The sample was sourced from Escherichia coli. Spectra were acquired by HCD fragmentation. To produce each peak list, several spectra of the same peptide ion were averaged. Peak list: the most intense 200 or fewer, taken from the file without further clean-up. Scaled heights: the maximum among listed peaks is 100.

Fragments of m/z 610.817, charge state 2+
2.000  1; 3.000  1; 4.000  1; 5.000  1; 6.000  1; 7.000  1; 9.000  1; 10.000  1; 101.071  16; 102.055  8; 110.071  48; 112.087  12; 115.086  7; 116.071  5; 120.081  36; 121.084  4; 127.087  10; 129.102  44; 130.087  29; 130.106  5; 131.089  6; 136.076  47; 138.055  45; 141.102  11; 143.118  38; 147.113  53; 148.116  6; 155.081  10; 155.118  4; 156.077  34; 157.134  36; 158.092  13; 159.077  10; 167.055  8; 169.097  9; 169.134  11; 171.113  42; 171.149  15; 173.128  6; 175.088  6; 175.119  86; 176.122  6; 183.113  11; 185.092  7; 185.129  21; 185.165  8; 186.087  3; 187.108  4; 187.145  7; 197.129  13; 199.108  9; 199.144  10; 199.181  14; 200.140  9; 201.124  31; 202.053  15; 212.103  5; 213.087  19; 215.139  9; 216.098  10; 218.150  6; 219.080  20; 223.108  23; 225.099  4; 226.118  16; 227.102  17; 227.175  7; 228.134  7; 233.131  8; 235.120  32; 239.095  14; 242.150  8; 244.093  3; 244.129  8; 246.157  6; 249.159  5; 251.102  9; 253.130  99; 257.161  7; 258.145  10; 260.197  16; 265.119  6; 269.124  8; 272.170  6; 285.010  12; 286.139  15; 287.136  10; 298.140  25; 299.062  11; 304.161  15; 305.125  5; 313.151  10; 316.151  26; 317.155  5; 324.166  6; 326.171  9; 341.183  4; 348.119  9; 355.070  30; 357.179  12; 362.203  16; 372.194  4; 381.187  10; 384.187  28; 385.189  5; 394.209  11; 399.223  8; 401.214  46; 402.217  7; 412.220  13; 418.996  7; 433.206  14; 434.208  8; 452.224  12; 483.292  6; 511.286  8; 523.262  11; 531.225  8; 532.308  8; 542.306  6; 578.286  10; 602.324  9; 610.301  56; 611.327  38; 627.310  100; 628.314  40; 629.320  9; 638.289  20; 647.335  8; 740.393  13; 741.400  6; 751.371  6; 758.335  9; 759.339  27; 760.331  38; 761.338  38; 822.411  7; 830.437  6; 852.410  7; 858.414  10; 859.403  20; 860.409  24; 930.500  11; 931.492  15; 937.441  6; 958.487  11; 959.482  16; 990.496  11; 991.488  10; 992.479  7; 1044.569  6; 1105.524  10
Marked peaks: y1 +H at 156.077 | y2 +P at 253.130 | y3 +A at 324.166 | y4 +G at 381.187 | y5 +A at 452.224 | y6 +A at 523.262 | y7 +N(+0.98) at 638.289 | y8 +I at 751.371 | y9 +A at 822.411 | y10 +D at 937.441 | b2 +VA at 171.113 | b4 +ID at 399.223 | y2-H2O at 235.120 | a2 at 143.118 | imm(H) at 110.071
Candidate: VAIDAIN(+0.98)AAGAPH
How sure: almost certain, 99%
Modified residues: deamidation on N7
Matched intensity: 16%
Cleavages seen: 11 of 12
Organism: Escherichia coli
Stretches of unproven order: V1-A2